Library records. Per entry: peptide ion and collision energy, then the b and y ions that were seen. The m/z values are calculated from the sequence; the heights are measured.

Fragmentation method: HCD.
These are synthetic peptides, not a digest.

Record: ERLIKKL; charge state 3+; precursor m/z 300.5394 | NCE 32
132.102	11	y1
194.650	5	y3(2+)
260.197	44	y2
286.151	100	b2
388.292	24	y3
399.235	35	b3
512.319	12	b4
640.414	19	b5

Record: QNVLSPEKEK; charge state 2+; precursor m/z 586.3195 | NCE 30
147.113	13	y1
243.109	43	b2
276.155	9	y2
342.177	39	b3
404.250	19	y3
415.735	6	y7(2+)
455.261	6	b4
465.269	4	y8(2+)
513.267	3	b9(2+)
522.290	8	y9(2+)
533.293	3	y4
630.346	79	y5
717.378	100	y6
830.462	80	y7
929.530	36	y8
1025.526	3	b9
1043.573	8	y9

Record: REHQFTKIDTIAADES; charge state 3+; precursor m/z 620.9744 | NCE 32
106.050	48	y1
212.109	4	b3(2+)
235.092	14	y2
276.138	16	b4(2+)
286.151	8	b2
349.672	11	b5(2+)
350.119	9	y3
400.196	4	b6(2+)
423.210	35	b3
464.243	13	b7(2+)
520.785	19	b8(2+)
551.268	27	b4
578.299	35	b9(2+)
628.823	56	b10(2+)
655.827	16	y12(2+)
685.365	59	b11(2+)
698.337	34	b5
720.883	47	b12(2+)
756.402	21	b13(2+)
799.385	29	b6
813.915	100	b14(2+)
878.437	13	b15(2+)
927.480	15	b7
1040.564	13	b8
1155.591	13	b9

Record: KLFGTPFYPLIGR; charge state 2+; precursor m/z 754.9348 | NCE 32
175.119	3	y1
232.140	4	y2
242.186	8	b2
345.224	2	y3
389.255	6	b3
446.276	3	b4
481.777	7	y8(2+)
532.300	2	y9(2+)
547.324	13	b5
555.361	18	y5
718.425	8	y6
865.493	6	y7
954.508	2	b8
962.546	100	y8
1063.594	10	y9
1120.615	29	y10
1164.645	1	b10
1267.683	43	y11
1277.729	2	b11
1380.767	11	y12

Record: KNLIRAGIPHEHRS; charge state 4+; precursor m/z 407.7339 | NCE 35
106.050	7	y1
200.109	7	y3(2+)
262.151	11	y2
264.630	6	y4(2+)
333.159	24	y5(2+)
356.229	2	b3
367.561	3	b10(3+)
377.240	6	b7(2+)
381.686	75	y6(2+)
387.207	4	y10(3+)
399.210	96	y3
424.902	10	y11(3+)
433.782	26	b8(2+)
462.597	29	y12(3+)
482.309	7	b9(2+)
500.611	100	y13(3+)
502.257	5	y9(2+)
528.253	90	y4
550.838	3	b10(2+)
580.308	4	y10(2+)
636.850	17	y11(2+)
665.311	40	y5
693.392	3	y12(2+)
753.473	3	b7
762.364	21	y6
866.557	3	b8

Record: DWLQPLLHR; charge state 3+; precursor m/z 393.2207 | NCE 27
175.119	11	y1
213.135	2	y3(2+)
302.114	26	b2
312.178	15	y2
318.203	40	y5(2+)
415.198	3	b3
425.262	30	y3
438.774	3	y7(2+)
538.346	10	y4
543.256	2	b4
635.399	100	y5
763.457	2	y6

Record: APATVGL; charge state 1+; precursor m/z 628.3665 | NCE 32
169.097	62	b2
240.134	40	b3
341.182	100	b4
440.250	47	b5
497.272	19	b6
557.329	25	y6

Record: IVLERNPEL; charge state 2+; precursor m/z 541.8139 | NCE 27
132.102	4	y1
213.160	55	b2
326.244	4	b3
358.197	8	y3
363.219	2	b6(2+)
411.745	2	b7(2+)
435.738	10	y7(2+)
472.240	1	y4
476.267	10	b8(2+)
485.272	3	y8(2+)
611.388	2	b5
628.341	7	y5
725.430	14	b6
757.384	19	y6
870.468	100	y7
951.526	6	b8
969.536	11	y8

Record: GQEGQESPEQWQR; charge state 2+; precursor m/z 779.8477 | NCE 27
175.119	11	y1
186.087	36	b2
303.178	17	y2
315.130	24	b3
372.151	4	b4
422.209	2	y6(2+)
465.725	1	y7(2+)
489.257	22	y3
500.210	8	b5
617.315	13	y4
622.786	3	y10(2+)
629.253	9	b6
687.308	9	y11(2+)
716.285	10	b7
746.358	4	y5
751.337	1	y12(2+)
843.411	100	y6
930.443	77	y7
942.380	2	b9
1059.485	52	y8
1070.438	4	b10
1187.544	12	y9
1244.565	35	y10
1256.518	2	b11
1373.608	19	y11
1384.576	2	b12

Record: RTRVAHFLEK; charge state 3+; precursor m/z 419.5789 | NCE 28
147.113	25	y1
207.632	2	b3(2+)
276.155	9	y2
361.214	26	b6(2+)
389.239	2	y3
434.749	57	b7(2+)
491.291	54	b8(2+)
500.290	1	y8(2+)
536.308	2	y4
555.812	100	b9(2+)

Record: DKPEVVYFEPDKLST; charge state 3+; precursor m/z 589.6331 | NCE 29
120.066	21	y1
207.098	9	y2
244.129	14	b2
330.682	65	y6(2+)
334.684	3	b6(2+)
341.182	33	b3
416.216	8	b7(2+)
448.277	7	y4
470.225	6	b4
489.750	2	b8(2+)
563.304	9	y5
569.293	26	b5
660.356	100	y6
668.361	56	b6
780.901	3	b13(2+)
789.399	11	y7
824.417	2	b14(2+)
831.425	46	b7
936.467	8	y8
978.493	15	b8
1099.531	3	y9
1107.536	7	b9

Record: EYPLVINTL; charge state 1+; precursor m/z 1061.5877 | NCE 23
460.277	7	y4
503.250	15	b4
559.345	7	y5
602.318	73	b5
715.403	54	b6
769.482	100	y7
829.445	19	b7
930.493	34	b8

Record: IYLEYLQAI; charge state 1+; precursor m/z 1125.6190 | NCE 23
277.155	4	b2
331.198	6	y3
444.282	10	y4
519.281	16	b4
607.345	12	y5
682.345	57	b5
736.388	9	y6
795.429	68	b6
849.472	8	y7
923.487	66	b7
994.524	100	b8